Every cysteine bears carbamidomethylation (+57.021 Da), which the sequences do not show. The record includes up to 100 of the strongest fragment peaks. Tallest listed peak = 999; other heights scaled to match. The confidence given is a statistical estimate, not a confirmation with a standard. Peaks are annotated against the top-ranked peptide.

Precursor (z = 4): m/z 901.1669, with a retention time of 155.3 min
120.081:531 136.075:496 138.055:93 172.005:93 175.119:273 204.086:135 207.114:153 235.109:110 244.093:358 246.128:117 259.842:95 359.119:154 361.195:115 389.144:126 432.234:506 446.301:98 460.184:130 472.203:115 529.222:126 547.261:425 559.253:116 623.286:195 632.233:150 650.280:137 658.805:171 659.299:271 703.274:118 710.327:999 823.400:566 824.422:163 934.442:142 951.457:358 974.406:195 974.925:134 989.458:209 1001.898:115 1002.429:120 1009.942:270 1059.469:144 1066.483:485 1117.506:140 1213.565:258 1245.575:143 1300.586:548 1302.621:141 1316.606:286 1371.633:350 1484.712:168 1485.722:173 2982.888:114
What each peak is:
120.081 F immonium
136.075 Y immonium
175.119 y1
207.114 int(SF-28)
235.109 int(SF)
244.093 int(DQ)
359.119 int(DQD)
361.195 y2
432.234 y3
460.184 int(ACLD)
472.203 int(LDQD)
547.261 y4
559.253 b9^2+
623.286 b10^2+
650.280 b11-17^2+
658.805 b11^2+
710.327 y5
823.400 y6
934.442 y7-17
951.457 y7
974.406 b16^2+
989.458 b8
1009.942 b17^2+
1059.469 b18^2+
1066.483 y8
1117.506 b9
1213.565 y9
1245.575 b10
1300.586 y10
1316.606 b11
1371.633 y11
1484.712 y12
1485.722 y12 isotope
Top hit: YNLNFHEAQQACLDQDAVIASFDQLYDAWR (confidence 99%)
Mods: only the fixed ones
Matched intensity: 81%
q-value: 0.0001
Protein: Hyaluronan and proteoglycan link protein 1 (HAPLN1, P10915)
Organism: Homo sapiens
Neutral mass: 3600.638 Da
Residues whose order the peaks leave open: Y1-A8, C12-D16

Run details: The sample originates from Homo sapiens. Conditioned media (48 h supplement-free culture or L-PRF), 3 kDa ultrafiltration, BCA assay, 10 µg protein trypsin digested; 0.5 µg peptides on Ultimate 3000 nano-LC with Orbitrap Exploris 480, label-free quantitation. Recorded for this sample: material: L-PRF conditioned medium; extract: conditioned medium, 3 kDa ultrafiltration. Peptides were generated by digestion with trypsin. For these spectra the fragmentation method was HCD.